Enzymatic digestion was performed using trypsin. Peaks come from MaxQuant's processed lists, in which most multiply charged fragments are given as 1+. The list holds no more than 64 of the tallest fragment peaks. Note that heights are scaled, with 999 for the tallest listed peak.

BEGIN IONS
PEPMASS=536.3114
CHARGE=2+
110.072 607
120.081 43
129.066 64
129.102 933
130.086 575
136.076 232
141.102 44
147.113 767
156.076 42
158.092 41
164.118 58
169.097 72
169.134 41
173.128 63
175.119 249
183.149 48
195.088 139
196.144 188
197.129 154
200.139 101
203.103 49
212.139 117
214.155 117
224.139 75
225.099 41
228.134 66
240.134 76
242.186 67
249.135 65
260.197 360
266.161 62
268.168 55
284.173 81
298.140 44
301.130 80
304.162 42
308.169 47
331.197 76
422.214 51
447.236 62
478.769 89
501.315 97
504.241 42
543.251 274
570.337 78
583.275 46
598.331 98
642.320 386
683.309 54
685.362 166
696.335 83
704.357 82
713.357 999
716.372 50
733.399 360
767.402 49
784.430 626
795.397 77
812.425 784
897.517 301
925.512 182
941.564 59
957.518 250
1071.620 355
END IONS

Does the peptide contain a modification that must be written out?
The answer is no.

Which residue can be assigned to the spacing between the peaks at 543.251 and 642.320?
The two peaks differ by 99.069; this matches valine (V), residue mass 99.068.

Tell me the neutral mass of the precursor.
1070.608 Da, the result of (m/z minus 1.00728) times 2.

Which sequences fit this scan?
* REQEVAVLK, probability 99%

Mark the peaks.
129.102 y1-18
130.086 y1-17
147.113 y1
242.186 y2-18
260.197 y2
543.251 b4
642.320 b5
685.362 a6
696.335 b6-17
713.357 b6
784.430 a7
795.397 b7-17
812.425 b7
897.517 a8
925.512 b8
1071.620 parent

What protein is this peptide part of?
LOW QUALITY PROTEIN: myosin heavy chain, non-muscle (LOC118264677, A0A9R0E7Q1, Spodoptera frugiperda), residues 1172 to 1180 (shared; other genes: 2).

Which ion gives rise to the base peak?
The peak at m/z 713.357 is assigned to b6, which represents the first 6 residues (REQEVA), charge 1+.

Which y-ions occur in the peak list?
y1 and y2.

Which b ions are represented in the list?
b4, b5, b6, b7 and b8.